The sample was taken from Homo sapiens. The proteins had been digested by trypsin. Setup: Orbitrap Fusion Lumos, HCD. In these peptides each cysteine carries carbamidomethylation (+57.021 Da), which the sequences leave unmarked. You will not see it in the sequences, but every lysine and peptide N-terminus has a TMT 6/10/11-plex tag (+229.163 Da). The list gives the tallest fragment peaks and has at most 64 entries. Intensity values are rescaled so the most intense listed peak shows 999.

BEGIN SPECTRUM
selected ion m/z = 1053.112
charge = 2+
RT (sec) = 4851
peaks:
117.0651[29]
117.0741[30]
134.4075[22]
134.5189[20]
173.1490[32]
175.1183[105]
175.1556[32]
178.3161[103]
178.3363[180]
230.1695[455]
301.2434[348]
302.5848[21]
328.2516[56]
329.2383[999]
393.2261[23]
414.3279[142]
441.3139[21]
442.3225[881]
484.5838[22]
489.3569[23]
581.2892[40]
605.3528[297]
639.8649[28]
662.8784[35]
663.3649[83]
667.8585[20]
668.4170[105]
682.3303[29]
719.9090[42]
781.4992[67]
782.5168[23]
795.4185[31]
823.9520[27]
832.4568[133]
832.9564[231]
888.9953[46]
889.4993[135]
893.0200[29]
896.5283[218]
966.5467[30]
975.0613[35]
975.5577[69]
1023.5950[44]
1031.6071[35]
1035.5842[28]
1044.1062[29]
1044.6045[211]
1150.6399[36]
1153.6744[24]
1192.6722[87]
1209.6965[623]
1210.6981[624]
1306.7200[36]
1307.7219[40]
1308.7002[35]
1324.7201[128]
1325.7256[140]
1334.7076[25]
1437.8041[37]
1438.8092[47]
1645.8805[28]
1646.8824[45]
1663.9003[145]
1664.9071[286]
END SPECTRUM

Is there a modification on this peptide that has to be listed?
Yes (deamidation on N6).

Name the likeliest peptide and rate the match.
VIPELN[Deamidated]GKLTGMAFR (near certain, 99%)

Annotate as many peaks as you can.
175.1183 y1 | 230.1695 tag ion | 301.2434 a1 | 329.2383 b1 | 393.2261 y3 | 414.3279 a2 | 442.3225 b2 | 581.2892 y5 | 605.3528 y9²⁺ | 668.4170 b4 | 682.3303 y6 | 781.4992 b5 | 795.4185 y7 | 823.9520 y13-NH3²⁺ | 832.4568 y13²⁺ | 832.9564 y13²⁺+i | 888.9953 y14²⁺ | 896.5283 b6 | 1044.1062 prec-H2O²⁺ | 1044.6045 prec-NH3²⁺ | 1192.6722 y9-NH3 | 1209.6965 y9 | 1210.6981 y9+i | 1306.7200 y10-H2O | 1307.7219 y10-H2O+i | 1324.7201 y10 | 1325.7256 y10+i | 1437.8041 y11 | 1438.8092 y11+i | 1645.8805 y13-H2O | 1646.8824 y13-NH3 | 1663.9003 y13 | 1664.9071 y13+i

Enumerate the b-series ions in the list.
b1, b2, b4, b5 and b6.

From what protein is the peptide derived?
Glyceraldehyde-3-phosphate dehydrogenase (GAPDH, P04406), residues 220 to 234.